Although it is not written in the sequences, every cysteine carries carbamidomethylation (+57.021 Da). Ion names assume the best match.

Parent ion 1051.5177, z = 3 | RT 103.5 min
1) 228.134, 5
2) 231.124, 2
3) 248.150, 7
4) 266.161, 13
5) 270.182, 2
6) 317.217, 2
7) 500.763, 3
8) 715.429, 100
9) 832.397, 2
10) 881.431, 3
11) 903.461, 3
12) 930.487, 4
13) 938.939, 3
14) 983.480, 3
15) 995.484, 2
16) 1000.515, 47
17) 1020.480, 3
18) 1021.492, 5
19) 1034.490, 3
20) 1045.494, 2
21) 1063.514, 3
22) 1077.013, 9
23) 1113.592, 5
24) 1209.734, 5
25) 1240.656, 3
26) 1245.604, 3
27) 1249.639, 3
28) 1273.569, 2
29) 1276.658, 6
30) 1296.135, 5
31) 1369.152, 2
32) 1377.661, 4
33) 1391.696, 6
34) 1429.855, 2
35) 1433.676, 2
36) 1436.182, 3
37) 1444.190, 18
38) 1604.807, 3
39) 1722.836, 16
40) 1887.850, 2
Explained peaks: y9 903.461, y10 +P 1000.515, y10(2+) 500.763, y11 +L 1113.592, y12 +Y 1276.658, y13 +D 1391.696, y15 +NV 1604.807, y25(2+) 1444.190, b2 +HK 266.161, b10 1273.569, b14(2+) 881.431, b15(2+) +D 938.939, b16(2+) +Y 1020.480, b17(2+) +L 1077.013, y10-17 983.480, b2-18 248.150
Candidate: HKPMYQEMIDKFNVDYLPGGATQNSIR (strong)
Molecular formula: C139H214N38O42S2
Error: +3.0 ppm
Bond coverage: 8 of 26
Protein: Adenosine kinase (NEMVEDRAFT_v1g163941, A7RXR7)
Organism: Nematostella vectensis
Residues the ladder does not order: H1-K2, P3-D10, K11-F12, N13-V14, G19-R27

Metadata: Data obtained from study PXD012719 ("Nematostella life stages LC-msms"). Biological source: Nematostella vectensis. The protein sample was treated with trypsin for digestion. MS instrument: Q Exactive | fragmentation: HCD.